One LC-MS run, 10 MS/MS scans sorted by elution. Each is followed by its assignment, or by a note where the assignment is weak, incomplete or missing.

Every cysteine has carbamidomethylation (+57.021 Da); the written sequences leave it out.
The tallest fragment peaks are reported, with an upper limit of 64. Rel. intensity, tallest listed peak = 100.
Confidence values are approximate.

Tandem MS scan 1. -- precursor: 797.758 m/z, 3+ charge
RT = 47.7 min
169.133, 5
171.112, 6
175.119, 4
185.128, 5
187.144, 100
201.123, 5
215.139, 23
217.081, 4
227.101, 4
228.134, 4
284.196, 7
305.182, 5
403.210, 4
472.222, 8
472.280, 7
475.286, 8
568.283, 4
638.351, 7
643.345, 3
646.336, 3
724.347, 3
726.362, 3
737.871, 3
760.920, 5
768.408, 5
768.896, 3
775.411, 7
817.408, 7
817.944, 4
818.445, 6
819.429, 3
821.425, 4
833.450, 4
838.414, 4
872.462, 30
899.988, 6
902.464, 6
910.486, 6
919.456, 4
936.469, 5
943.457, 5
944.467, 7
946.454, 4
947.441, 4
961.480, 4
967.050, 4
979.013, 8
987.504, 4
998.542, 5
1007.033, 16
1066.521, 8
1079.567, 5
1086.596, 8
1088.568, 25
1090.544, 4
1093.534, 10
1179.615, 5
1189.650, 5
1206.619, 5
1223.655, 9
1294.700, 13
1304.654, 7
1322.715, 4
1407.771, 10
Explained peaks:
- 305.182: y3 +TGK
- 475.286: y5 +GI
- 638.351: y6 +Y
- 775.411: y7 +H
- 872.462: y8 +P
- 1086.596: y10 +TL
- 1223.655: y11 +H
- 1294.700: y12 +A
- 1407.771: y13 +L
- 817.944: y15^2 +NL
- 1007.033: y19^2
- 1088.568: y20^2 +Y
- 215.139: b2 +TI
- 1304.654: b12
- 201.123: y4-NH3^2
- 1206.619: y11-NH3
- 1079.567: y20-H2O^2
- 187.144: a2
- 171.112: int GI
- 185.128: int LA
- 228.134: int NL
- 818.445: y15^2 iso1
Proposed sequence: TIYGGTYNLLAHTLPHYGITGK selected as M+1 (confidence 99%)
Mods: none
Elemental formula: C111H168N28O31
Bonds covered: 12 of 21
Protein's organism: Pseudoramibacter alactolyticus

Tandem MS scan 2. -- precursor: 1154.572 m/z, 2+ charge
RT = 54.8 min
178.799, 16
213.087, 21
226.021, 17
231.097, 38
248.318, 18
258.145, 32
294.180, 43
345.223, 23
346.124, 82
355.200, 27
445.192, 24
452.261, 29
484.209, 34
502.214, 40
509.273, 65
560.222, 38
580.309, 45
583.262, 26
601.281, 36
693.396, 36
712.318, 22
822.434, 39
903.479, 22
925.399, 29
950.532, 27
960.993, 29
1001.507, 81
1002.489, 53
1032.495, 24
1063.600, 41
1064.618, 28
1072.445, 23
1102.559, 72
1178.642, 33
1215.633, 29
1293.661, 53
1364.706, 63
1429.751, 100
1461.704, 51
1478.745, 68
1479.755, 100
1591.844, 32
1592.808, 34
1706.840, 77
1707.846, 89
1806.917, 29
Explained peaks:
- 294.180: y2 +FK
- 509.273: y4 +SQ
- 580.309: y5 +A
- 693.396: y6 +L
- 822.434: y7 +E
- 950.532: y8 +K
- 1063.600: y9 +L
- 1178.642: y10 +D
- 1293.661: y11 +D
- 1364.706: y12 +A
- 1478.745: y13 +N
- 1591.844: y14 +L
- 1706.840: y15 +D
- 903.479: y16^2 +V
- 960.993: y17^2 +D
- 258.145: b3 +GVT
- 502.214: b5 +ED
- 601.281: b6 +V
- 1461.704: y13-NH3
- 484.209: b5-H2O
- 213.087: int TE-H2O
- 231.097: int TE
- 346.124: int TED
- 445.192: int VTED
- 1479.755: y13 iso1
- 1707.846: y15 iso1
Proposed sequence: GVTEDVDLNADDLKELASQFK selected as M+1 (confidence 98%)
Mods: none
Elemental formula: C99H159N25O38
Bonds covered: 16 of 20
Protein's organism: Pseudoramibacter alactolyticus

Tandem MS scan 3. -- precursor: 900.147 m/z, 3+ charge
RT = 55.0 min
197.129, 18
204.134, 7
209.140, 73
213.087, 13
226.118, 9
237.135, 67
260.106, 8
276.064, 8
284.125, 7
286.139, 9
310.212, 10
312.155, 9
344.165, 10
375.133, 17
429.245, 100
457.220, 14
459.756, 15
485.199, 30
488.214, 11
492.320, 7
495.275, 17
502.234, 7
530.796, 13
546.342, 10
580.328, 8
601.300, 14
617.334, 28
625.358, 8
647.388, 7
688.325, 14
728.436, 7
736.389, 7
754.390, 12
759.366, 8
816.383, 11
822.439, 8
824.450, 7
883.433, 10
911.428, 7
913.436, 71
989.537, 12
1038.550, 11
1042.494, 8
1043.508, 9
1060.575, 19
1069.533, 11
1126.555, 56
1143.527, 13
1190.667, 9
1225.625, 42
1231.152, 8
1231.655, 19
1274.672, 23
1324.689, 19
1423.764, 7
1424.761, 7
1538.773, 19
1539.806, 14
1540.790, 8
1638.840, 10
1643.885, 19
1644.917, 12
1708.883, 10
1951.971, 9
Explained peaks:
- 617.334: y5
- 754.390: y6 +H
- 883.433: y7 +E
- 1069.533: y9 +SV
- 1126.555: y10 +G
- 1225.625: y11 +V
- 1324.689: y12 +V
- 1423.764: y13 +V
- 1538.773: y14 +D
- 1708.883: y16 +AV
- 1951.971: y19 +N[+0.9840]GA
- 1231.152: y24^2
- 237.135: b2 +HV
- 546.342: b5 +PVI
- 647.388: b6 +T
- 459.756: b9^2 +VN[+0.9840]G
- 989.537: b10 +A
- 495.275: b10^2
- 1060.575: b11 +A
- 530.796: b11^2
- 580.328: b12^2 +V
- 1274.672: b13 +D
- 736.389: y6-H2O
- 728.436: b7-H2O
- 209.140: a2
- 197.129: int VP
- 286.139: int AVD
- 310.212: int PVI
- 625.358: int PVITVN[+0.9840]
- 1231.655: y24^2 iso1
- 1424.761: y13 iso1
Proposed sequence: HVPVITVN[+0.9840]GAAVDVVVGSVEHPMLEK selected as M+1 (confidence 90%)
Mods: deamidation on N8
Elemental formula: C120H197N31O37S
Bonds covered: 16 of 25
Protein's organism: Pseudoramibacter alactolyticus

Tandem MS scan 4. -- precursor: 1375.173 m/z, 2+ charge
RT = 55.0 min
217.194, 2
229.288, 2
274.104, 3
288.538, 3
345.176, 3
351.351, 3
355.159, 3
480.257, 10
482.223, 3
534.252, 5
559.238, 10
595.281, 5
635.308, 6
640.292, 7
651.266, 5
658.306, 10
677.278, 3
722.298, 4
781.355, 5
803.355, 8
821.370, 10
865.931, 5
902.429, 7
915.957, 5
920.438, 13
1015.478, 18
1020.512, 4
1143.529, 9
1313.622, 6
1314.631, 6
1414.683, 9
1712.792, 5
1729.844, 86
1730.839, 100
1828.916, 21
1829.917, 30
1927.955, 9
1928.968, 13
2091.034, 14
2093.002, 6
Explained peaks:
- 480.257: y4
- 595.281: y5 +D
- 781.355: y6 +W
- 1015.478: y8 +PH
- 1143.529: y10 +GA
- 1313.622: y12 +GL
- 1414.683: y13 +T
- 1729.844: y16 +PAF
- 1828.916: y17 +V
- 1927.955: y18 +V
- 2091.034: y19 +Y
- 559.238: b6
- 658.306: b7 +V
- 821.370: b8 +Y
- 920.438: b9 +V
- 1712.792: y16-NH3
- 640.292: b7-H2O
- 803.355: b8-H2O
- 902.429: b9-H2O
- 274.104: int TN[+0.9840]G
- 1314.631: y12 iso1
- 1730.839: y16 iso1
- 1829.917: y17 iso1
- 1928.968: y18 iso1
Proposed sequence: VADTN[+0.9840]GVYVVPAFTGLGAPHWDAYAR selected as M+1 (confidence 90%)
Mods: deamidation on N5
Elemental formula: C127H182N32O37
Bonds covered: 12 of 25
Protein's organism: Pseudoramibacter alactolyticus

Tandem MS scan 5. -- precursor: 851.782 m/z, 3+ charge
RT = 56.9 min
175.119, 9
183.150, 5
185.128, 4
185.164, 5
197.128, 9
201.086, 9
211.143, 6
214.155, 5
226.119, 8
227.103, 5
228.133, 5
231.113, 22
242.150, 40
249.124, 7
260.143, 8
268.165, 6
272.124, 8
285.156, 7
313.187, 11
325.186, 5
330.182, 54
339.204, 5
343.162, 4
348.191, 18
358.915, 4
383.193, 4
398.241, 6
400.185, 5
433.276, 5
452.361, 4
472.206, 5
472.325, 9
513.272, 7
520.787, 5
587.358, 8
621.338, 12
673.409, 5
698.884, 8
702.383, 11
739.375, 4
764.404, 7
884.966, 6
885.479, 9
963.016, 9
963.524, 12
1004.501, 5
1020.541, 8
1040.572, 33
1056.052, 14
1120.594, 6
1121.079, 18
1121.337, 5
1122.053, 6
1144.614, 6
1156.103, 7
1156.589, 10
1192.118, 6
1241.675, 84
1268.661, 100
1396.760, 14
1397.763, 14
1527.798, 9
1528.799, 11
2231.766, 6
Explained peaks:
- 175.119: y1 +R
- 472.325: y4 +LLA
- 587.358: y5 +D
- 702.383: y6 +D
- 1040.572: y9 +PQL
- 520.787: y9^2
- 1268.661: y11 +PM
- 1396.760: y12 +K
- 698.884: y12^2
- 1527.798: y13 +M
- 764.404: y13^2
- 884.966: y15^2 +QL
- 963.016: y17^2 +GV
- 1020.541: y18^2 +D
- 1056.052: y19^2 +A
- 1120.594: y20^2 +E
- 1156.103: y21^2 +A
- 242.150: b3 +GLA
- 313.187: b4 +A
- 513.272: b6 +EA
- 1156.589: b12
- 214.155: a3
- 185.128: int LA
- 201.086: int AE
- 226.119: int PQ
- 228.133: int VQ
- 260.143: int MK
- 272.124: int AAE
- 285.156: int GVQ
- 339.204: int PQL
- 343.162: int AAEA
- 398.241: int GVQL
- 400.185: int DGVQ
- 472.206: int QLDD
- 963.524: y17^2 iso1
- 1397.763: y12 iso1
- 1528.799: y13 iso1
Proposed sequence: GLAAEADGVQLMKPMPQLDDLLAR selected as M+1 (confidence 99%)
Mods: none
Elemental formula: C110H186N30O35S2
Bonds covered: 14 of 23
Protein's organism: Pseudoramibacter alactolyticus

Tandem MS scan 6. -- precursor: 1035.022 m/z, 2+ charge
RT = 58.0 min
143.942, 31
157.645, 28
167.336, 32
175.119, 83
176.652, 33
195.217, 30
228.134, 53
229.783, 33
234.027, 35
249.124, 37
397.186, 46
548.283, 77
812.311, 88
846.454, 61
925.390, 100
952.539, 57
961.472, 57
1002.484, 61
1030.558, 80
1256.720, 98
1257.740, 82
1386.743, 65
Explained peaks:
- 175.119: y1 +R
- 548.283: y4 +PFE
- 1030.558: y9
- 1256.720: y11 +LL
- 812.311: b7
- 925.390: b8 +L
Proposed sequence: TDEEAHELLAQLGLPFER selected as M+1 (confidence 90%)
Mods: none
Elemental formula: C91H142N24O31
Bonds covered: 5 of 17
Protein's organism: Pseudoramibacter alactolyticus

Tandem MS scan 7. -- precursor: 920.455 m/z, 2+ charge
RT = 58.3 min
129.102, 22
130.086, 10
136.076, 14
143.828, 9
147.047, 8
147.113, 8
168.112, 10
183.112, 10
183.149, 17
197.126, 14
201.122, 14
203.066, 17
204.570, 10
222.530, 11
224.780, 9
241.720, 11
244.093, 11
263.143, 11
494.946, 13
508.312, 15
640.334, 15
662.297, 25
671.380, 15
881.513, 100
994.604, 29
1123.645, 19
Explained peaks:
- 147.113: y1 +K
- 508.312: y4 +TFL
- 671.380: y5 +Y
- 881.513: y7 +PI
- 994.604: y8 +L
- 1123.645: y9 +E
- 203.066: b2 +SD
- 129.102: y1-H2O
- 130.086: y1-NH3
- 244.093: int EN
- 136.076: Imm-Y
Proposed sequence: SDVN[+0.9840]GENELPIYTFLK (confidence 65%); or SDVNGEN[+0.9840]ELPIYTFLK (confidence 20%)
Protein's organism: Pseudoramibacter alactolyticus

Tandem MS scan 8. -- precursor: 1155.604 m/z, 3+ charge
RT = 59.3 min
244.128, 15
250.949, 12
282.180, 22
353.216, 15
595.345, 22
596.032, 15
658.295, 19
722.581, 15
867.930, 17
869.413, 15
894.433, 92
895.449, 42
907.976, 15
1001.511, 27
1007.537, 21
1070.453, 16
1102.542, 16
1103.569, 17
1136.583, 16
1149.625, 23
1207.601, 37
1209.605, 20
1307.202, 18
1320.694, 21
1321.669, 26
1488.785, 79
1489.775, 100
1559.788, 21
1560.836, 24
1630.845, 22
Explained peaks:
- 894.433: y7
- 1007.537: y8 +L
- 1136.583: y9 +E
- 1207.601: y10 +A
- 1320.694: y11 +I
- 1488.785: y13 +PA
- 1559.788: y14 +A
- 1630.845: y15 +A
- 1149.625: b11
- 907.976: b18-H2O^2
- 244.128: int DK
- 282.180: int PAI
- 353.216: int APAI
- 595.345: int PAIAEL
Proposed sequence: DIDKIAAAHLTPVDGESVAAPAIAELPLTFECK selected as M+2 (confidence 90%)
Mods: only the fixed ones
Elemental formula: C154H248N38O50S
Bonds covered: 9 of 32
Protein's organism: Pseudoramibacter alactolyticus

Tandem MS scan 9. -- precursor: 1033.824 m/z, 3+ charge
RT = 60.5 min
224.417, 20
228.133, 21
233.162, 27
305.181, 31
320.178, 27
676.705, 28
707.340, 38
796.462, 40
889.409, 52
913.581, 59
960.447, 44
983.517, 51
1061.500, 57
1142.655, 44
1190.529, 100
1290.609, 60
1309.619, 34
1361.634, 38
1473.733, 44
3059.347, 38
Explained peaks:
- 889.409: y7
- 960.447: y8 +A
- 1061.500: y9 +T
- 1190.529: y10 +E
- 228.133: b2 +IN
Proposed sequence: INAAHPGTTGSLGCAISEAVETATTYEGYR selected as M+2 (confidence 60%)

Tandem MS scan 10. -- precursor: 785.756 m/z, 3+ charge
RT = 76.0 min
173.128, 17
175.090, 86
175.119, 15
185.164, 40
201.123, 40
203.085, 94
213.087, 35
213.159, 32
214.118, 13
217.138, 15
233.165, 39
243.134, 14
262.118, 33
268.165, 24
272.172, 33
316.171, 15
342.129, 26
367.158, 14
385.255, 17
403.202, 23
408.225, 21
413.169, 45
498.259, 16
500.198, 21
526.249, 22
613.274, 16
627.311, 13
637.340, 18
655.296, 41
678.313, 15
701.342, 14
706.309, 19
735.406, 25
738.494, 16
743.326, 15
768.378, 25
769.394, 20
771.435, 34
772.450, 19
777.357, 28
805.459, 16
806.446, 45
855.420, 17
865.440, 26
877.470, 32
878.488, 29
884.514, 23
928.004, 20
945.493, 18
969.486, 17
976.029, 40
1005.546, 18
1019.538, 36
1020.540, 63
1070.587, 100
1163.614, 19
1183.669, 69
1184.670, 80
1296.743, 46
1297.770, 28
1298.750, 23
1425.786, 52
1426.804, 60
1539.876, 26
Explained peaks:
- 175.119: y1 +R
- 272.172: y2 +P
- 385.255: y3 +L
- 771.435: y6 +KEE
- 884.514: y7 +I
- 1070.587: y9 +GE
- 1183.669: y10 +I
- 1296.743: y11 +I
- 1425.786: y12 +E
- 805.459: y14^2 +AL
- 976.029: y17^2 +PDE
- 1019.538: y18^2 +S
- 203.085: b2 +AM
- 316.171: b3 +I
- 403.202: b4 +S
- 175.090: a2
- 342.129: int PDE
- 413.169: int PDEA
- 526.249: int PDEAL
- 655.296: int PDEALE
- 1184.670: y10 iso1
Proposed sequence: AMISPDEALEIIGEIKEELPR selected as M+2 (confidence 99%)
Mods: none
Elemental formula: C103H173N25O35S
Bonds covered: 13 of 20
Protein's organism: Pseudoramibacter alactolyticus

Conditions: The study's record names Anaerostipes caccae and Pseudoramibacter alactolyticus. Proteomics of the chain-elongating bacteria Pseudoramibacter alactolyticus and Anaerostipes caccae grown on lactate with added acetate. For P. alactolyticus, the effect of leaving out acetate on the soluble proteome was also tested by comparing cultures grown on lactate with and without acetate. Conditions of this sample: material: cells; time: mid-exponential phase. Proteolysis was carried out with trypsin. Tandem mass spectra were obtained on Q Exactive by means of HCD fragmentation.